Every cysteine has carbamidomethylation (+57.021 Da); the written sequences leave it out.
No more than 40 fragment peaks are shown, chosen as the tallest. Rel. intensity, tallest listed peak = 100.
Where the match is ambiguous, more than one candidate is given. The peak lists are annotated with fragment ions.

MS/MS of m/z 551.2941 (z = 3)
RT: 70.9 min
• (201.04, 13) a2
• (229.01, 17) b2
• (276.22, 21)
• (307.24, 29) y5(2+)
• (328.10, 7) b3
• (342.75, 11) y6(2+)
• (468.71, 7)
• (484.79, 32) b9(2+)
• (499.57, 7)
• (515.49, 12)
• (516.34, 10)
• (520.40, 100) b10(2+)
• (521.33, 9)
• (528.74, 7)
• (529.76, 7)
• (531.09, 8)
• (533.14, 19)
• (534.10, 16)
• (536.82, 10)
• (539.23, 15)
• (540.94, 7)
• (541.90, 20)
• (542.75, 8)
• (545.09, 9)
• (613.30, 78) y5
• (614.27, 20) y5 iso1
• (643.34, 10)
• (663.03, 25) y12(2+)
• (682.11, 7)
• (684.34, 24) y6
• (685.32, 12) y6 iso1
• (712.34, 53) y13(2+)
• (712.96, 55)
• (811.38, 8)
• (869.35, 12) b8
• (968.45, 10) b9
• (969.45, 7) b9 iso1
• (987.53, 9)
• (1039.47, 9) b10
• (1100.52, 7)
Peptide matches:
- DIVGSAYYVAPEVLR, probability 90%
Precursor error: -0.8 ppm | Backbone bonds with an ion: 5 of 14 | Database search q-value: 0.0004

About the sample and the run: Proteolysis: trypsin. Fragmentation was done with CID. Fragment tolerance: 0.5 m/z.